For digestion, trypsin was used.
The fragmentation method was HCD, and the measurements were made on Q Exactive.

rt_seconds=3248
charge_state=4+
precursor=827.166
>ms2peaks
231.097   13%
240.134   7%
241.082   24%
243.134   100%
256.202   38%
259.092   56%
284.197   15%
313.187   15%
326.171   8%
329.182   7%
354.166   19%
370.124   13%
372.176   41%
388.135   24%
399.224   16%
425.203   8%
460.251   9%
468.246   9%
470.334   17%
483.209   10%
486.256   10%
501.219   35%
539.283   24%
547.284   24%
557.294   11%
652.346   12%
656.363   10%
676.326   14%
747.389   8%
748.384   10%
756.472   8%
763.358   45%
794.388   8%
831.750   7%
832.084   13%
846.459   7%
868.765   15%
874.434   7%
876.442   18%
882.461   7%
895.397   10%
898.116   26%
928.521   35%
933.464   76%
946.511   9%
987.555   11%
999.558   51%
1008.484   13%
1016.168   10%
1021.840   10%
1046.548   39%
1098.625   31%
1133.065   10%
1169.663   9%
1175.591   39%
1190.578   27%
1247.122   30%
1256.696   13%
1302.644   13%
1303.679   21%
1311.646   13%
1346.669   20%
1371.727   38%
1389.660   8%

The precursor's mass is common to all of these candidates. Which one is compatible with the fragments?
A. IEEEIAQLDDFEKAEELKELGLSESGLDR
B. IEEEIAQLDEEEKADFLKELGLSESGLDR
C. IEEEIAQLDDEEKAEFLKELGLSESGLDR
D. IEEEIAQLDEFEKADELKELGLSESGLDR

Selected: C, IEEEIAQLDDEEKAEFLKELGLSESGLDR. How many b and y ions match? 21 for A, 21 for B, 23 for C and 21 for D.

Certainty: 0.99
Interpreted peaks:
243.134: b2
933.464: y9
259.092: internal EE
763.358: y7
372.176: b3
1046.548: y10
1175.591: y11
501.219: b4
1247.122: y22^2
1190.578: y21^2
898.116: y24^3
547.284: y5
388.135: internal EEE
241.082: internal EE-H2O
1303.679: y12
1346.669: y24^2
354.166: b3-H2O
876.442: y8
313.187: internal IAQ
284.197: internal LGL
676.326: y6
231.097: internal EE-CO
1302.644: y23-NH3^2
832.084: y22^3 iso1
370.124: internal EEE-H2O
652.346: y12^2
483.209: b4-H2O
1021.840: y27^3
1133.065: y20^2
460.251: y4
946.511: y17^2
329.182: internal EKA
874.434: y23^3
882.461: y16^2
831.750: y22^3